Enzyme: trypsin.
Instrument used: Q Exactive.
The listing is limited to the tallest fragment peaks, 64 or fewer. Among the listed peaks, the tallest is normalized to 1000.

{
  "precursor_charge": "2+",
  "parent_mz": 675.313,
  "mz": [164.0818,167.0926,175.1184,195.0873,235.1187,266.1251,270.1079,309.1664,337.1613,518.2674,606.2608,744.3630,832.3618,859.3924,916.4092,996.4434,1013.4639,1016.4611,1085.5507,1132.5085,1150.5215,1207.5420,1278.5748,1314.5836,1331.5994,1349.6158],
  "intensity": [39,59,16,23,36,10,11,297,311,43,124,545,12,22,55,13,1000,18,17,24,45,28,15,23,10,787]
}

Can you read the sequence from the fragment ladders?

The precursor's neutral mass is 1348.611 Da, given m/z 675.313 and charge 2+.

y-ion ladder, read starting at the C-terminus, from H2O plus a proton (19.018):
y1 175.1184: +156.1006 = R
y(n) 518.2674: +343.1490 = unidentified residues
y(n) 744.3630: +226.0956 = maybe E + P; order not shown
y(n) 859.3924: +115.0294 = D
y(n) 916.4092: +57.0168 = G
y(n) 1013.4639: +97.0547 = P
y(n) 1150.5215: +137.0576 = H
y(n) 1207.5420: +57.0205 = G
y(n) 1278.5748: +71.0328 = A
Between the last y ion and the whole peptide (MH+): 71.04 = A

Beginning at a proton (1.007), read the b ions from the N-terminus:
b(n) 337.1613: +336.1540 = unidentified residues
b(n) 606.2608: +269.0995 = unidentified residues
b(n) 832.3618: +226.1010 = maybe E + P; order not shown

So far the sequence reads AAGHPGD{226.1010}{343.1490}R, with masses in place of the unread parts.

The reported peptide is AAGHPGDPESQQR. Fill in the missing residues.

Gap 226.1010 -> PE (226.095)
Gap 343.1490 -> SQQ (343.149)
Whole peptide: calculated 1348.612 Da, measured 1348.611.

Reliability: 0.99
Ion assignments:
m/z 167.0926: GH-CO internal
m/z 175.1184: y1
m/z 195.0873: GH internal
m/z 235.1187: HP internal
m/z 266.1251: AGH internal
m/z 270.1079: PGD internal
m/z 309.1664: a4
m/z 337.1613: b4
m/z 518.2674: y4
m/z 606.2608: b7
m/z 744.3630: y6
m/z 832.3618: b9
m/z 859.3924: y7
m/z 916.4092: y8
m/z 996.4434: y9-NH3
m/z 1013.4639: y9
m/z 1132.5085: y10-H2O
m/z 1150.5215: y10
m/z 1207.5420: y11
m/z 1278.5748: y12
m/z 1349.6158: prec